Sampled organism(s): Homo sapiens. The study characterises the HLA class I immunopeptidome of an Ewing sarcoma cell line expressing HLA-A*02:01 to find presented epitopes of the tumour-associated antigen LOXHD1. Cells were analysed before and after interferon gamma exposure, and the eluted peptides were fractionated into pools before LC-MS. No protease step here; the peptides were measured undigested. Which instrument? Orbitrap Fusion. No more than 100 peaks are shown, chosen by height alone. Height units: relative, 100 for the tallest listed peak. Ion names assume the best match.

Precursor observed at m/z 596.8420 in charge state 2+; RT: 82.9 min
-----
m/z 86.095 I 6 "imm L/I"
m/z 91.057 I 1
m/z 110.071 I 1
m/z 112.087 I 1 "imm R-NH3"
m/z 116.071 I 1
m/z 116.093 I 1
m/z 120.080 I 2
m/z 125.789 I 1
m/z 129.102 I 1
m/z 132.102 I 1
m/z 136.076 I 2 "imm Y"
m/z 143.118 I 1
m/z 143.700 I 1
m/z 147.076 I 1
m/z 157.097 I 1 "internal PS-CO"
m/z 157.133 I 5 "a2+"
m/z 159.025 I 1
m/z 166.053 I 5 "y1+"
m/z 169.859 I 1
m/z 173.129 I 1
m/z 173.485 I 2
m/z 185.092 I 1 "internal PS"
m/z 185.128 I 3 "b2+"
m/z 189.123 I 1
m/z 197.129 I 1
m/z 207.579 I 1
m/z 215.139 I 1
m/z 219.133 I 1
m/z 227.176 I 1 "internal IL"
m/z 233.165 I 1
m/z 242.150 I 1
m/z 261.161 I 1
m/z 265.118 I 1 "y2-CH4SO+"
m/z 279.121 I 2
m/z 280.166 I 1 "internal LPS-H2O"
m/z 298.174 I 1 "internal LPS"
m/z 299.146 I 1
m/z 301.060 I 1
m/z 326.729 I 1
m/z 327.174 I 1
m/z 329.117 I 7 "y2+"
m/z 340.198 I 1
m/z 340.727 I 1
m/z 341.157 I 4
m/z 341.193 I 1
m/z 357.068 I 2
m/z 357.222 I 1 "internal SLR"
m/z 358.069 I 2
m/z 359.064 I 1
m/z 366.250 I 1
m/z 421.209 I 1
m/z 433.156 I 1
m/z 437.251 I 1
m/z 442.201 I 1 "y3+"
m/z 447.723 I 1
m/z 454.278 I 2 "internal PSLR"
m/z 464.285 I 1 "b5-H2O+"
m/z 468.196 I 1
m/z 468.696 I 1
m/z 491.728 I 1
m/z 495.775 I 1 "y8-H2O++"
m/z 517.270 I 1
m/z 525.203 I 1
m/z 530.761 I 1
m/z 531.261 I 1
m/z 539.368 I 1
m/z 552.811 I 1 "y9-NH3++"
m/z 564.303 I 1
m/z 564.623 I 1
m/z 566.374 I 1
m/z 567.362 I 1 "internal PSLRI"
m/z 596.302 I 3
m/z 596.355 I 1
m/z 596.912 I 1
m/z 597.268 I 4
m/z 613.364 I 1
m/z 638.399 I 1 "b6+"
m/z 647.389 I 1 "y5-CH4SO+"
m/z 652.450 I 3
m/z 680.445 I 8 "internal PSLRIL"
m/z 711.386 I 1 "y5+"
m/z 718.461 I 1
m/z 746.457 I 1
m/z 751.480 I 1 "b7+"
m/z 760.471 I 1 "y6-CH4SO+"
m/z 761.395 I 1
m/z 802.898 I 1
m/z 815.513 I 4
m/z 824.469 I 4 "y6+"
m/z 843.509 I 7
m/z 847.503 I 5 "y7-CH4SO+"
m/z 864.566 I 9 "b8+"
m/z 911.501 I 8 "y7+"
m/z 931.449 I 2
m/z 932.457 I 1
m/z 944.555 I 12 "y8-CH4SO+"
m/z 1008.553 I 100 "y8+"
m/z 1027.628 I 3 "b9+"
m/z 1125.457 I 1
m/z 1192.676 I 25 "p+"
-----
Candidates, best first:
- ALPSLRILYM(+15.99) (high)
Molecular formula: C55H93N13O14S | Theoretical neutral mass: 1191.6686 Da | Precursor error: +0.7 ppm | Cleavages seen: 8 of 9 | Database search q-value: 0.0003 | Species: Homo sapiens | Order taken from the database: A1-L2